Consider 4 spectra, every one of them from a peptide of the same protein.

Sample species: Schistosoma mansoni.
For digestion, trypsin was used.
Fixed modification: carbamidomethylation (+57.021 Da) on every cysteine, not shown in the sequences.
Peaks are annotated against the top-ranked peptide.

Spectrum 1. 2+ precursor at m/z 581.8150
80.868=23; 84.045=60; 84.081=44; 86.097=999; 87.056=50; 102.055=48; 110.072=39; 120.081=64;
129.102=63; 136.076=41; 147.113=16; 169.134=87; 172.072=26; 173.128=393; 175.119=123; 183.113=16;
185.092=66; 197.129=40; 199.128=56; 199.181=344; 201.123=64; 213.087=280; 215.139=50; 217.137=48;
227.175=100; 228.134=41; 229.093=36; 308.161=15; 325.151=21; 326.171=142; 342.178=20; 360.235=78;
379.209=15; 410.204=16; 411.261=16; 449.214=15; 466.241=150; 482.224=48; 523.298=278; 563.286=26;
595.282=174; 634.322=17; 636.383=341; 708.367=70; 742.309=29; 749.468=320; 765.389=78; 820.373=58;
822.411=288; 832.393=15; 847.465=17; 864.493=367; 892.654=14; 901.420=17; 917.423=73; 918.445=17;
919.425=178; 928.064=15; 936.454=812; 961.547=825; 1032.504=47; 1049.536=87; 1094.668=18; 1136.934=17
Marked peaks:
ion	m/z
imm(L/I)	86.10
y_9	936.45
a_2	199.18
y_8	822.41
y_9-NH3	919.43
y_5	595.28
y_4	466.24
y_1	175.12
b_2	227.18
y_10	1049.54
y_7	765.39
y_6	708.37
imm(F)	120.08
imm(E-H2O)	84.05
imm(N)	87.06
imm(E)	102.06
y_10-NH3	1032.50
int LN	228.13
int NGG	229.09
int NG	172.07
int LNGG	342.18
y_9-H2O	918.45
y_4-NH3	449.21
y_3	379.21
Best match: ILNGGIESGFR (confidence 99%)
Another precursor seems to contribute: SLPDILYGKR (2+, m/z 581.34): b_2 201.12, y_3 360.24, y_4 523.30, y_5 636.38, y_6 749.47, y_7 864.49, y_8 961.55

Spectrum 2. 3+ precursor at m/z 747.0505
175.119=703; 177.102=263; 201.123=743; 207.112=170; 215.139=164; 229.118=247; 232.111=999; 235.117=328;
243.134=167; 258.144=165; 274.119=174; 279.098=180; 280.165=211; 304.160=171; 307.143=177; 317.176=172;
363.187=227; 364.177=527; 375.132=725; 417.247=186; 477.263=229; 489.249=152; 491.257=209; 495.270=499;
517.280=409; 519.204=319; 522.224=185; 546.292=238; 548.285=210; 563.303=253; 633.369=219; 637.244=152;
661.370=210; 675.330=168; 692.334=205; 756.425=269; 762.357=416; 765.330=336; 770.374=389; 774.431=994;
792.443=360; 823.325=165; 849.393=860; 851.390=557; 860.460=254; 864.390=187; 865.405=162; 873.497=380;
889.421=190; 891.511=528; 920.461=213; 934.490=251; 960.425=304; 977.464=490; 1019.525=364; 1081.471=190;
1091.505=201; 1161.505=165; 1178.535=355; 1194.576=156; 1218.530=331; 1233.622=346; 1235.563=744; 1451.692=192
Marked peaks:
ion	m/z
b_7-H2O	774.43
y_7	849.39
y_11	1235.56
int VT	201.12
y_1	175.12
b_8	891.51
b_3-H2O	364.18
b_4	495.27
y_8	977.46
y_6	762.36
b_8-H2O	873.50
b_7	792.44
y_10	1178.54
y_11-NH3	1218.53
b_2	235.12
y_8-NH3	960.43
y_4	546.29
b_4-H2O	477.26
y_17-H2O++	920.46
y_9	1091.51
y_3	417.25
y_2	304.16
y_5	675.33
int EL	243.13
int IGS	258.14
y_10-NH3	1161.51
int EL-CO	215.14
Best match: HPFIPVTVIGSNQSSEELER (confidence 99%)

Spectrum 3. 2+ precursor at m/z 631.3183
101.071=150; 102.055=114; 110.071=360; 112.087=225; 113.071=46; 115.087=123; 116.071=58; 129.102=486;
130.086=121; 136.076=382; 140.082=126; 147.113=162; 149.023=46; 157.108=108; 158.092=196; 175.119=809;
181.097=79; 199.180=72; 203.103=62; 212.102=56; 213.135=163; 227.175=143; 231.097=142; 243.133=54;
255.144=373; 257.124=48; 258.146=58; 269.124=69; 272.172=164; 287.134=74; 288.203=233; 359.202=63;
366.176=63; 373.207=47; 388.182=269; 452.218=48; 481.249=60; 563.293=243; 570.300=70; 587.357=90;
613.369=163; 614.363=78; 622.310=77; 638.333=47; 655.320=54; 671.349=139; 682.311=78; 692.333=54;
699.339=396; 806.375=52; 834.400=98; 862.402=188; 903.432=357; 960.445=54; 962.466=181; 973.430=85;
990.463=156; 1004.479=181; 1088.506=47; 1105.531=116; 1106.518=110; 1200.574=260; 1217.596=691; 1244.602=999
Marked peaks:
ion	m/z
y_1	175.12
b_6	699.34
imm(Y)	136.08
y_2-NH3	255.14
y_7	903.43
y_4	563.29
imm(R-NH3)	112.09
y_1-NH3	158.09
b_7	862.40
a_8	962.47
y_8	1004.48
y_2	272.17
b_8	990.46
imm(Q)	101.07
a_6	671.35
y_9	1105.53
imm(E)	102.06
y_1-H2O	157.11
b_8-NH3	973.43
b_6-NH3	682.31
precursor-H2O++	622.31
b_5	570.30
b_3	359.20
y_5	692.33
y_6	806.38
y_7++	452.22
y_9-NH3	1088.51
Best match: RTTPNEYQPR (confidence 99%)

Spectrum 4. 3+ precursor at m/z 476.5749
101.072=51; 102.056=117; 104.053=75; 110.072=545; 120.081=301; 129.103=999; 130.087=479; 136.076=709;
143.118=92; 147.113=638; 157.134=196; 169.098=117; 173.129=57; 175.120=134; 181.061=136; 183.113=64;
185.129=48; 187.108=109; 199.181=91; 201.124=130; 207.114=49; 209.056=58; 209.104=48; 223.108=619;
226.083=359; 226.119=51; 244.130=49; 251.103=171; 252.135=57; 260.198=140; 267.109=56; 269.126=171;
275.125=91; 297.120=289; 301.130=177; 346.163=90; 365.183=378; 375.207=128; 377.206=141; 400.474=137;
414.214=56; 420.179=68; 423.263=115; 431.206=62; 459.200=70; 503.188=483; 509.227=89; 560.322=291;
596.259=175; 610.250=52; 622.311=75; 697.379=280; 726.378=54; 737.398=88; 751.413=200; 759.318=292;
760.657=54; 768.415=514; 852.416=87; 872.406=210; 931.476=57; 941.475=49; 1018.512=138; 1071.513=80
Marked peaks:
ion	m/z
y_1-H2O	129.10
imm(Y)	136.08
y_1	147.11
imm(H)	110.07
y_6	768.42
y_1-NH3	130.09
b_2	226.08
y_4	560.32
b_3	297.12
y_5	697.38
a_3	269.13
y_2	260.20
y_8	1018.51
y_3	423.26
int AHH	346.16
int YAHH	509.23
int SYAH	459.20
b_2-NH3	209.06
y_7	931.48
int HYL	414.21
imm(Q)	101.07
Best match: (pyro)-QNALSYAHHYLK (confidence 99%)

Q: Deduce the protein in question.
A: Putative gelsolin (A0A3Q0KUI2).

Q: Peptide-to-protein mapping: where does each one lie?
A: ILNGGIESGFR (147-157), RTTPNEYQPR (158-167), QNALSYAHHYLK (327-338), HPFIPVTVIGSNQSSEELER (342-361).

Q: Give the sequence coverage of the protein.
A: In residues: 53 of 373, or 14%.